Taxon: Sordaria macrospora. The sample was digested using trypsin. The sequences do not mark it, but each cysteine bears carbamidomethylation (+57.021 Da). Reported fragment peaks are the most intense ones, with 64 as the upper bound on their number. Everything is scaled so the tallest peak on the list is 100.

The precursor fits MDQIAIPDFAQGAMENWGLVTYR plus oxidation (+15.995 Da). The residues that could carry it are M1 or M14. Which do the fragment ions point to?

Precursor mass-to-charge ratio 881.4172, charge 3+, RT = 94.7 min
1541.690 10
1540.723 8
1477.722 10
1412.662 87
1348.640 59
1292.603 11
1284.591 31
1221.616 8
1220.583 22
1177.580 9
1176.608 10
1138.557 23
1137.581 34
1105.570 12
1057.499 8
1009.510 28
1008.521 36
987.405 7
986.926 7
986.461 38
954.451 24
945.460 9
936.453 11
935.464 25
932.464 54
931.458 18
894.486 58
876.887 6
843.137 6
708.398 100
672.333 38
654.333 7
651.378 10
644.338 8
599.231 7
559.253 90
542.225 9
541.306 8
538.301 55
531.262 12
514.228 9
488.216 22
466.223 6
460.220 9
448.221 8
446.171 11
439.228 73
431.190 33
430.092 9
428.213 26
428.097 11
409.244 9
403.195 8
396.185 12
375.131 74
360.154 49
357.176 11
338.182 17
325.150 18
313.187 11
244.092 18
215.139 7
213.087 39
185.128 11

Site: M14. Peptide: MDQIAIPDFAQGAM[+15.9949]ENWGLVTYR. Judged by b3 at 375.131, b5 at 559.253 and y12 at 1412.662, the fit is to M14 and not to M1.

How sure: 99%
Assignments: int. IA (185.128), int. PD (213.087), int. DQ (244.092), int. QIA (313.187), y2 (338.182), int. DQI (357.176), int. PDF (360.154), b3 (375.131), int. DQIA (428.213), int. PDFA (431.190), y3 (439.228), a4 (460.220), b4 (488.216), y4 (538.301), b5-NH3 (542.225), b5 (559.253), a6 (644.338), y5 (651.378), b6-H2O (654.333), b6 (672.333), y6 (708.398), y7 (894.486), y8 (1008.521), y9 (1137.581), y10 (1284.591), y12 (1412.662), y13 (1540.723)